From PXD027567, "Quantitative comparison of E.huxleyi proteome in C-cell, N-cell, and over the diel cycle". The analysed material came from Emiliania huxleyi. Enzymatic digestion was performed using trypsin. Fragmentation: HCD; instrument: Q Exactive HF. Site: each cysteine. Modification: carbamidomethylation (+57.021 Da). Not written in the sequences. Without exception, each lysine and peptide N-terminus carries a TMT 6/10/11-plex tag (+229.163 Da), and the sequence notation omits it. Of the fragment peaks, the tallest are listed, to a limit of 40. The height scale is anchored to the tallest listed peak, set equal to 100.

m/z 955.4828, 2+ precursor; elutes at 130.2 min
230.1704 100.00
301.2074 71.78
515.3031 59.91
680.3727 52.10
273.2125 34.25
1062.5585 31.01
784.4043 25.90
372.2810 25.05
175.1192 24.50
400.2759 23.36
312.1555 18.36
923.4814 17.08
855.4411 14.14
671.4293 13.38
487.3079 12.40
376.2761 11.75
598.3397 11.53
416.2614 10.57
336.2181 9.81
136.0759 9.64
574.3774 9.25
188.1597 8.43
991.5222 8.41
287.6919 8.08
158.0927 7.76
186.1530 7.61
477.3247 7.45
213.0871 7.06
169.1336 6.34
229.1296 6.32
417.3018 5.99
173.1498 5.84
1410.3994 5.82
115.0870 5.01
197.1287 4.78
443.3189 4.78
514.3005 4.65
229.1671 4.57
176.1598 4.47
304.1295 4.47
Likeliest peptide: AVDM(ox)ADAPVDYTGLAR (near certain)
Elemental formula: C79[13C]4H133N20[15N]O28S; Calculated monoisotopic mass: 1908.9454 Da; Bonds covered: 8 of 15; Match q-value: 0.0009; Measured neutral mass: 1908.951 Da
Matched peaks:
- intact tag, 230.1704
- b1, 301.2074
- b3, 515.3031
- y6, 680.3727
- a1, 273.2125
- y10, 1062.5585
- b6-CH4SO, 784.4043
- a2, 372.2810
- y1, 175.1192
- b2, 400.2759
- internal PVD, 312.1555
- p-CH4SO(2+), 923.4814
- b7-CH4SO, 855.4411
- a3, 487.3079
- b4-CH4SO, 598.3397
- y4, 416.2614
- immonium Y, 136.0759
- y9, 991.5222
- y1-NH3, 158.0927
- internal PV-CO, 169.1336
- y2-NH3, 229.1296
- internal PV, 197.1287